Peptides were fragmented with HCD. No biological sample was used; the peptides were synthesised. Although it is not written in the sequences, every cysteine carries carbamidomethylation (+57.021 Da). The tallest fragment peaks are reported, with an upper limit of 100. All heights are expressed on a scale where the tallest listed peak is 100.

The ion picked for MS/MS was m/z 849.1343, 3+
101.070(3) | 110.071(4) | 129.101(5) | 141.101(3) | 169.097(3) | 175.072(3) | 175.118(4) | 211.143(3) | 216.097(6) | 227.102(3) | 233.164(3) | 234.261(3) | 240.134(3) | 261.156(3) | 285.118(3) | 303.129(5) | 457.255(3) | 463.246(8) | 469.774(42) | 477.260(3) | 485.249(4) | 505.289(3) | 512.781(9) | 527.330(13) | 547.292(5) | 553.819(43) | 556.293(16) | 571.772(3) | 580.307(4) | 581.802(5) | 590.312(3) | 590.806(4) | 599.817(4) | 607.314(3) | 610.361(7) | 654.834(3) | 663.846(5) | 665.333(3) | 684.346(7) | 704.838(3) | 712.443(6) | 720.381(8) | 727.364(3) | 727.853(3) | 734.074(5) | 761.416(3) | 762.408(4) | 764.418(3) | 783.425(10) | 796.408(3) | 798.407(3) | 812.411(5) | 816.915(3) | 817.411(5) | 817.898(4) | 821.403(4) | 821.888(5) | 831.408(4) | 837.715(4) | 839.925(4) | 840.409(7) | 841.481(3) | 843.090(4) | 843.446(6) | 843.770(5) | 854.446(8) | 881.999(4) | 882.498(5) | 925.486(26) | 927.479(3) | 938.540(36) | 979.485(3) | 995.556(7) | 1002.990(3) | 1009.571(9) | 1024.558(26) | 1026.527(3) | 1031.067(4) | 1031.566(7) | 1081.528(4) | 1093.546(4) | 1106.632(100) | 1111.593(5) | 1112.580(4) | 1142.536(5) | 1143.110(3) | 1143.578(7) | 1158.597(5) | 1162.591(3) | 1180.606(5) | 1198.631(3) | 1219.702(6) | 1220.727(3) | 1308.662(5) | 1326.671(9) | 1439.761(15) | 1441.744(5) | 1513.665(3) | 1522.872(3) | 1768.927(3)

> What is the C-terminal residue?
That is arginine (R).

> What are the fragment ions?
{"y11+": 1106.632, "y11++": 553.819, "y9++": 469.774, "y9+": 938.540, "b9+": 925.486, "b10+": 1024.558, "b5+": 556.293, "b14+": 1439.761, "y5+": 527.330, "b7+": 783.425, "b13+": 1326.671, "y10+": 1009.571, "b10++": 512.781, "b9++": 463.246, "b8+": 854.446, "b14++": 720.381, "b6+": 684.346, "y21++ 13C": 1031.566, "y12++": 610.361, "y20++": 995.556, "y7+": 712.443, "precursor-NH3+++": 843.446, "internal SQ": 216.097, "y12+": 1219.702, "b11-H2O++": 547.292, "internal SSQ": 303.129, "b13-H2O+": 1308.662, "b13++": 663.846, "b12-H2O+": 1180.606, "y18++ 13C": 882.498, "b11+": 1111.593, "b4+": 485.249, "imm(H)": 110.071, "y1+": 175.118, "b12-H2O++": 590.806, "y21++": 1031.067, "internal PAPEGK": 580.307, "b12++": 599.817, "y18++": 881.999, "internal SSQ-H2O": 285.118, "internal PE": 227.102, "y10++": 505.289, "internal PA-CO": 141.101, "y23++": 1143.110, "internal LP": 211.143, "a2+": 233.164, "b12+": 1198.631, "internal SS": 175.072, "b13-H2O++": 654.834, "y15++": 761.416, "imm(Q)": 101.070, "b2+": 261.156, "internal PAA": 240.134, "a4+": 457.255, "internal PA": 169.097, "y8+": 841.481}

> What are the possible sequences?
IFSHAQVAAVSSQLPAPEGKPAALR
Estimated probability: 0.99

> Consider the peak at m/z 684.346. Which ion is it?
m/z 684.346, ion b6+, the first 6 residues (IFSHAQ), charge 1+.

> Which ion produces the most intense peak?
What appears at m/z 1106.632 is y11+, namely the last 11 residues (PAPEGKPAALR), charge 1+.

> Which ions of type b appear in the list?
b2, b4, b5, b6, b7, b8, b9, b10, b11, b12, b13 and b14.

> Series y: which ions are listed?
y1, y5, y7, y8, y9, y10, y11, y12, y15, y18, y20, y21 and y23.